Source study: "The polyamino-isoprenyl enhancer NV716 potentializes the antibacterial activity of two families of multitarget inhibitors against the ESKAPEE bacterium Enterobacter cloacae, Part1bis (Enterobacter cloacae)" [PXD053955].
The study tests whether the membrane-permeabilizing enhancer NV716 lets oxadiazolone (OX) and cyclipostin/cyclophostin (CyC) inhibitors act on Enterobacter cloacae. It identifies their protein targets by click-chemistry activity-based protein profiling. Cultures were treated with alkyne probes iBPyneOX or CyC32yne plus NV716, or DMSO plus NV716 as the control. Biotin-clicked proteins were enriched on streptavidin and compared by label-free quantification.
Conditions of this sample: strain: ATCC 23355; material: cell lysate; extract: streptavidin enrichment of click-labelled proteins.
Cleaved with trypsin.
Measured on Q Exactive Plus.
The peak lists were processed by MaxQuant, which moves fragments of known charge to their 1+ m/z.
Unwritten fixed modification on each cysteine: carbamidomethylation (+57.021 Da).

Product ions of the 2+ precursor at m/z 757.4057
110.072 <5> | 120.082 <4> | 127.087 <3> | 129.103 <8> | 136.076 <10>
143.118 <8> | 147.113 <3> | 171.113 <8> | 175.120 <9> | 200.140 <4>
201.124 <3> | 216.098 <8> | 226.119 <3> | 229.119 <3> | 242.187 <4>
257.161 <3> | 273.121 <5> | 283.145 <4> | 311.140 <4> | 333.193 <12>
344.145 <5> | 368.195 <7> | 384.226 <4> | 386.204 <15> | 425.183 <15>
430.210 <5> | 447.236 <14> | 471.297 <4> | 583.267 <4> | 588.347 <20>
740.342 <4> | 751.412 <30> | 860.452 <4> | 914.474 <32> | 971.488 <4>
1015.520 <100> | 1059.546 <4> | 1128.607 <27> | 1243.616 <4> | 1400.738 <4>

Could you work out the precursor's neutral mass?
The calculation (m/z − 1.00728) × 2 returns 1512.797 Da.

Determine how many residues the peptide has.
A total of 14 residues.

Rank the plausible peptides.
IGSQITYYGTAALR
Confidence: 99%

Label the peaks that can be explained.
{"175.120": "y1", "588.347": "y6", "751.412": "y7", "914.474": "y8", "1015.520": "y9", "1128.607": "y10", "171.113": "b2", "386.204": "b4", "368.195": "b4-H2O", "143.118": "a2", "216.098": "int SQ", "273.121": "int GSQ", "136.076": "immonium Y"}

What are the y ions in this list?
y1, y6, y7, y8, y9 and y10.

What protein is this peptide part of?
Probable alpha-L-glutamate ligase (rimK, A0A144M3H2), residues 72 to 85.

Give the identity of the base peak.
The signal at m/z 1015.520 is annotated y9: the last 9 residues (TYYGTAALR), charge 1+.